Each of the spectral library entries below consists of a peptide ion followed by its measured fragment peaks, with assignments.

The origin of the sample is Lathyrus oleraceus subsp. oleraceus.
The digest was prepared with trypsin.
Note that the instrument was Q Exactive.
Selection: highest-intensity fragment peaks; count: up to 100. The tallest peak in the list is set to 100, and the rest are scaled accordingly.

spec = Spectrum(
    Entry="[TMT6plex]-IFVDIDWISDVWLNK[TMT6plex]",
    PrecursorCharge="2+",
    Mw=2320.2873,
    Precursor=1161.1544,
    mz=[110.07, 115.09, 116.42, 120.08, 121.83, 131.73, 136.08, 137.84, 154.53, 158.50, 159.09, 167.65, 178.57, 183.38, 184.40, 216.15, 226.12, 230.17, 234.96, 237.35, 253.25, 255.25, 257.26, 259.27, 285.16, 315.26, 343.25, 376.27, 395.99, 434.96, 456.20, 490.32, 496.85, 506.86, 523.04, 529.91, 589.39, 603.40, 680.93, 704.42, 734.93, 932.53, 1176.85, 1222.28, 1229.84, 1400.52, 1413.36, 1806.94, 2369.20],
    I=[6, 3, 4, 17, 4, 5, 6, 4, 4, 4, 13, 4, 4, 5, 5, 6, 8, 100, 6, 6, 95, 73, 43, 37, 6, 20, 25, 18, 7, 8, 7, 26, 7, 8, 8, 9, 13, 8, 8, 24, 10, 17, 11, 12, 14, 18, 12, 13, 18],
    ion=["", "", "", "immonium F", "", "", "", "", "", "", "immonium W", "", "", "", "", "", "", "cleaved tag", "", "", "", "", "", "", "", "a1", "b1", "y1", "", "", "", "b2", "", "", "", "", "b3", "y3", "", "b4", "", "b6", "", "", "", "", "", "", ""]
)
Conf.: high

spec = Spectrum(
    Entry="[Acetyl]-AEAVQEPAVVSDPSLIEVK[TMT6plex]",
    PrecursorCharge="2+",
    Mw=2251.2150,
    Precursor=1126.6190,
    mz=[110.07, 114.06, 120.08, 141.10, 143.12, 144.10, 167.08, 169.10, 169.13, 171.11, 172.10, 175.12, 185.09, 195.08, 197.13, 199.11, 201.09, 211.11, 213.09, 217.08, 226.08, 227.10, 228.13, 230.17, 240.10, 240.17, 241.08, 243.10, 252.13, 253.25, 255.25, 257.26, 258.11, 259.27, 268.17, 280.17, 284.12, 286.14, 288.20, 296.12, 298.14, 298.18, 300.12, 301.14, 314.13, 338.13, 339.24, 351.20, 355.16, 357.18, 367.23, 370.16, 376.28, 379.20, 383.27, 385.17, 385.21, 388.17, 395.19, 408.19, 411.26, 413.20, 417.25, 423.20, 457.30, 459.22, 475.34, 482.23, 499.20, 514.29, 517.21, 519.26, 540.30, 551.28, 569.29, 586.38, 590.30, 604.39, 645.36, 660.34, 670.31, 675.39, 703.38, 717.47, 764.36, 830.56, 917.58, 929.47, 989.46, 996.62, 1014.64, 1099.59, 1129.67, 1216.70, 1315.77, 1338.70, 1466.74, 1579.81, 1772.17, 2096.50],
    I=[7, 10, 6, 4, 4, 7, 3, 17, 3, 4, 3, 5, 2, 2, 3, 4, 3, 3, 2, 2, 2, 6, 6, 12, 3, 2, 6, 75, 2, 28, 20, 9, 17, 4, 16, 3, 3, 8, 7, 3, 2, 7, 2, 4, 100, 3, 3, 2, 2, 3, 5, 6, 23, 2, 2, 3, 2, 2, 2, 2, 2, 20, 3, 3, 2, 2, 19, 2, 4, 2, 2, 10, 3, 2, 3, 2, 8, 19, 3, 2, 2, 2, 14, 13, 2, 3, 2, 2, 3, 2, 37, 3, 4, 7, 5, 3, 13, 5, 2, 2],
    ion=["", "b1", "", "int PA-CO", "int AV-CO", "", "int PS-H2O", "int PA", "", "int AV", "", "", "int PS", "", "", "int EP-CO", "int EA", "", "int DP", "", "", "int EP", "int VQ", "cleaved tag", "int QE-H2O", "", "", "b2", "", "", "", "", "int QE", "", "int PAV", "int PSL-H2O", "", "a3", "", "b3-H2O", "int EPA", "int PSL", "int SDP", "", "b3", "", "", "", "int QEP", "int VQE", "int PAVV", "", "y1", "", "", "", "a4", "", "b4-H2O", "", "int PSLI", "b4", "", "", "", "", "y2", "", "", "", "", "", "int PSLIE", "", "int PAVVSD", "y3-H2O", "", "y3", "", "", "b6", "", "", "y4", "", "y5", "y6", "", "", "y7-H2O", "y7", "", "y8", "y9", "y10", "", "", "", "", ""]
)
Conf.: high